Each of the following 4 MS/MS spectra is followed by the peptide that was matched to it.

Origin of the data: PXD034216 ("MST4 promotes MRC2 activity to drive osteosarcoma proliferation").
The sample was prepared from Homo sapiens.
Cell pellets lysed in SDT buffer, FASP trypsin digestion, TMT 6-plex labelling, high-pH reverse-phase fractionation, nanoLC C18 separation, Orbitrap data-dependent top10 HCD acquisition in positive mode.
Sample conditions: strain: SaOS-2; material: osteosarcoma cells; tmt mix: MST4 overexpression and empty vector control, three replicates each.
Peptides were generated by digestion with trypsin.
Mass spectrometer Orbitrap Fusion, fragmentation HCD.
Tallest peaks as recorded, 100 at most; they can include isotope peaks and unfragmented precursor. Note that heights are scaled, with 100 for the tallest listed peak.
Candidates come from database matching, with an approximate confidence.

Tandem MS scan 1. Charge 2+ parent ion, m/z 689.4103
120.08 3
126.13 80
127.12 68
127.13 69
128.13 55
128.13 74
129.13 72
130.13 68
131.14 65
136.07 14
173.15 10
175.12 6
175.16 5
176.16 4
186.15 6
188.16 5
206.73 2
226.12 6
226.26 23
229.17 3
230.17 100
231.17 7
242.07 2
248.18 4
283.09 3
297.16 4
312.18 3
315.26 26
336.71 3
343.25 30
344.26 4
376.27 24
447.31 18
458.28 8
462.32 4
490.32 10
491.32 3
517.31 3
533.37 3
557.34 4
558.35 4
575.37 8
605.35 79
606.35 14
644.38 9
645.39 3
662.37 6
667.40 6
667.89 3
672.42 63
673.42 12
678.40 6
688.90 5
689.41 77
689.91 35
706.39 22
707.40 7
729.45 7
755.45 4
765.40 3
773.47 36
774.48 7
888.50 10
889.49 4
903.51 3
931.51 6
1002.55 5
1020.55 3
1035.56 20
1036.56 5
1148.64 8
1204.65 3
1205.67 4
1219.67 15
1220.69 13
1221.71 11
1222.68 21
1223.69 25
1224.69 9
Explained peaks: immonium F (120.08), tag reporter (126.13), tag reporter (127.12), tag reporter (127.13), tag reporter (128.13), tag reporter (128.13), tag reporter (129.13), tag reporter (130.13), tag reporter (131.14), int PQ (226.12), whole tag (230.17), whole tag isotope (231.17), int PQA (297.16), a1 (315.26), y4++ (336.71), b1 (343.25), b1 isotope (344.26), y1 (376.27), y2 (447.31), a2 (462.32), b2 (490.32), b2 isotope (491.32), y3 (575.37), b3 (605.35), b3 isotope (606.35), y4 (672.42), y4 isotope (673.42), a4 (678.40), precursor++ (689.41), precursor++ isotope (689.91), b4 (706.39), b4 isotope (707.40), y5-H2O (755.45), y5 (773.47), y5 isotope (774.48), y6 (888.50), y6 isotope (889.49), a6 (903.51), b6 (931.51), b7 (1002.55), y7 (1035.56), y7 isotope (1036.56)
Matches: {"(+229.16)-LFDTPQAK(+229.16)": "near certain"}
Backbone bonds with an ion: 7 of 7
Residues whose order the peaks leave open: none

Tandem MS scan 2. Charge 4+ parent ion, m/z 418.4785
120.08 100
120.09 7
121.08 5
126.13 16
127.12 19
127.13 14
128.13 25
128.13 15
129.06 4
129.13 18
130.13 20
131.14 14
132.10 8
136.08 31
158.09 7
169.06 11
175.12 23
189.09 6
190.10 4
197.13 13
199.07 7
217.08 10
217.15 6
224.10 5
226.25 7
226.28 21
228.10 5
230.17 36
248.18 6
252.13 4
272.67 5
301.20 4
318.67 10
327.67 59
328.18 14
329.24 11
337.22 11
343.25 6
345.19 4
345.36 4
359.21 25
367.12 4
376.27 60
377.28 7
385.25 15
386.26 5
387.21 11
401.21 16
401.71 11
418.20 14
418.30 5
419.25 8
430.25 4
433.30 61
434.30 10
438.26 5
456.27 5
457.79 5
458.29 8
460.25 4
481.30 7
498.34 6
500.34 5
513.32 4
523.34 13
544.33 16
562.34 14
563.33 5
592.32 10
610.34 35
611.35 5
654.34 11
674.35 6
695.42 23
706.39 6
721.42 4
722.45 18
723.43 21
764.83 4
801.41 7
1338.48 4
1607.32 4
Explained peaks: immonium F (120.08), immonium F isotope (121.08), tag reporter (126.13), tag reporter (127.12), tag reporter (127.13), tag reporter (128.13), tag reporter (128.13), tag reporter (129.13), tag reporter (130.13), tag reporter (131.14), whole tag (230.17), b1 (301.20), b4-H2O++ (318.67), b4++ (327.67), b4++ isotope (328.18), y1 (376.27), y1 isotope (377.28), b5++ (401.21), b5++ isotope (401.71), b2 (438.26), y2 (523.34), b4 (654.34), y4-NH3 (706.39), y4 (723.43), b5 (801.41)
Matches: {"(+229.16)-AHTDFFEAFK(+229.16)": "near certain"}
Backbone bonds with an ion: 7 of 9
Residues whose order the peaks leave open: T3-D4, E7-A8

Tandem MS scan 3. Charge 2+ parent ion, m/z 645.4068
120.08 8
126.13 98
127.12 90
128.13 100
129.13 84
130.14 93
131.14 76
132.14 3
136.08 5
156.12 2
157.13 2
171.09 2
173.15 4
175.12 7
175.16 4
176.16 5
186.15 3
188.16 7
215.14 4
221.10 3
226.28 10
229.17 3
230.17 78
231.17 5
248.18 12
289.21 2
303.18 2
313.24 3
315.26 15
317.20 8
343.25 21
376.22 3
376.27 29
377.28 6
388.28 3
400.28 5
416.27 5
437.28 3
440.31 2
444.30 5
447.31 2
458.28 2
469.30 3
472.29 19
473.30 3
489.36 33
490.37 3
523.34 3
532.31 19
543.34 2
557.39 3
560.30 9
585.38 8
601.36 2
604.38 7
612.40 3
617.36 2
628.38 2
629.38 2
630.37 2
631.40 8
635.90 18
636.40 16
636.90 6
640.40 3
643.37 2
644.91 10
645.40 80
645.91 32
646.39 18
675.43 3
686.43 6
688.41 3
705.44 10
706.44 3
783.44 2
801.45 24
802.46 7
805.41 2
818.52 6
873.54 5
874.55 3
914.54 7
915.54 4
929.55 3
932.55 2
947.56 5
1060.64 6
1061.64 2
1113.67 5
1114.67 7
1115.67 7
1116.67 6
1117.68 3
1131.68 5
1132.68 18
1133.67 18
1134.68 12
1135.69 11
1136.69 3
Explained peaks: tag reporter (126.13), tag reporter (127.12), tag reporter (128.13), tag reporter (129.13), tag reporter (130.14), tag reporter (131.14), tag reporter isotope (132.14), whole tag (230.17), whole tag isotope (231.17), a1 (315.26), b1 (343.25), y1 (376.27), y1 isotope (377.28), a2 (444.30), b2 (472.29), b2 isotope (473.30), y2 (489.36), y2 isotope (490.37), a3 (557.39), b3 (585.38), y3 (604.38), precursor++ (645.40), precursor++ isotope (645.91), b4 (686.43), y4 (705.44), y4 isotope (706.44), b5-H2O (783.44), b5 (801.45), b5 isotope (802.46), y5 (818.52), b6 (914.54), y6-H2O (929.55), y6 (947.56)
Matches: {"(+229.16)-LEITDIK(+229.16)": "near certain"}
Backbone bonds with an ion: 6 of 6
Residues whose order the peaks leave open: none

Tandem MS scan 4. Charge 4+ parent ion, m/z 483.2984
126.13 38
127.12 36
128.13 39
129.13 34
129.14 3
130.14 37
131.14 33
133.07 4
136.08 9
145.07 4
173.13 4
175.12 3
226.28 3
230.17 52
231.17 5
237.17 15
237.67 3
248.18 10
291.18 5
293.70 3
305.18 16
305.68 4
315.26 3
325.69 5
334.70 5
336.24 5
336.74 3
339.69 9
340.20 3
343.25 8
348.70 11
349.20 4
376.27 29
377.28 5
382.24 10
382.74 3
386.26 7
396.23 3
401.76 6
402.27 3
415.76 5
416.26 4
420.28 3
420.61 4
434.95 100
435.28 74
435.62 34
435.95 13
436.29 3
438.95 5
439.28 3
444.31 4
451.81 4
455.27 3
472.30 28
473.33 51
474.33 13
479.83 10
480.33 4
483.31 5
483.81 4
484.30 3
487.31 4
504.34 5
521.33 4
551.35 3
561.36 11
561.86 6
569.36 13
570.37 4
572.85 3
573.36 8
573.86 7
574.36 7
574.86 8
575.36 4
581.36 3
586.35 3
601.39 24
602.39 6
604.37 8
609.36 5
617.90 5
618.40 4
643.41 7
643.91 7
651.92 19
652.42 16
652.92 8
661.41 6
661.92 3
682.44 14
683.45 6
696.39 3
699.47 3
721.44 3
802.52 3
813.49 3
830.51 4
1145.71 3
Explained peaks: tag reporter (126.13), tag reporter (127.12), tag reporter (128.13), tag reporter (129.13), tag reporter (129.14), tag reporter (130.14), tag reporter (131.14), immonium Y (136.08), whole tag (230.17), whole tag isotope (231.17), b3++ (305.18), b3++ isotope (305.68), a1 (315.26), b4-H2O++ (339.69), b4-H2O++ isotope (340.20), b1 (343.25), b4++ (348.70), b4++ isotope (349.20), y1 (376.27), y1 isotope (377.28), b5-H2O++ (396.23), b2 (472.30), y4++ (479.83), y4++ isotope (480.33), y2-NH3 (487.31), y2 (504.34), y5++ (561.36), y5++ isotope (561.86), a3 (581.36), y3 (601.39), y3 isotope (602.39), b3 (609.36), y6++ (617.90), y6++ isotope (618.40), y7++ (661.41), y7++ isotope (661.92), b4 (696.39), int SLYK(+229.16) (721.44)
Matches: {"(+229.16)-LEHSLYK(+229.16)PQK(+229.16)": "near certain"}
Backbone bonds with an ion: 9 of 9
Residues whose order the peaks leave open: none